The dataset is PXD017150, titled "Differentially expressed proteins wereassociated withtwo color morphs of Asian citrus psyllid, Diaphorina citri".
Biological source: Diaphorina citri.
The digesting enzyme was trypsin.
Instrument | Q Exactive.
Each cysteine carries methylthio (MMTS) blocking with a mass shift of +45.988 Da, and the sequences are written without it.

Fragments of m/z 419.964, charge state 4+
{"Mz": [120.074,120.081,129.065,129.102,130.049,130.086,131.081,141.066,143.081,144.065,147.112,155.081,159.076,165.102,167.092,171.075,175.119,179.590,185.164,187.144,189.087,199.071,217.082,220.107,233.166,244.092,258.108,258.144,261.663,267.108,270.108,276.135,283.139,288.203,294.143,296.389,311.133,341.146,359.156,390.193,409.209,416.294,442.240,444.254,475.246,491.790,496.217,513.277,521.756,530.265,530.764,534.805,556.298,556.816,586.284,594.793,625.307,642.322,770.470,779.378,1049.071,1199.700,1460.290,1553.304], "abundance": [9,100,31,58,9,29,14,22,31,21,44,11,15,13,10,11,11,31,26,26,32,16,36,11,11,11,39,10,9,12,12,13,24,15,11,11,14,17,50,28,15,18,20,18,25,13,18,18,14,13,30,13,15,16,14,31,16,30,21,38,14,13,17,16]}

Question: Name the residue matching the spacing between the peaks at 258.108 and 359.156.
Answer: Gap 101.048: threonine (T), residue mass 101.048.

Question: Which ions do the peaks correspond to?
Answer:
| m/z | ion |
|---|---|
| 129.102 | y1-H2O |
| 130.086 | y1-NH3 |
| 143.081 | b2 |
| 147.112 | y1 |
| 258.108 | b3 |
| 341.146 | b4-H2O |
| 359.156 | b4 |
| 390.193 | y7++ |
| 442.240 | y4 |
| 475.246 | y9++ |
| 513.277 | y5 |
| 530.265 | y10-H2O++ |
| 530.764 | y10-NH3++ |
| 594.793 | y11-NH3++ |
| 642.322 | y6 |
| 779.378 | y7 |

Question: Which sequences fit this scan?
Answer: AADTLQQAVHEATGHK (99%)

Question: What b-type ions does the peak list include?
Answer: b2, b3 and b4.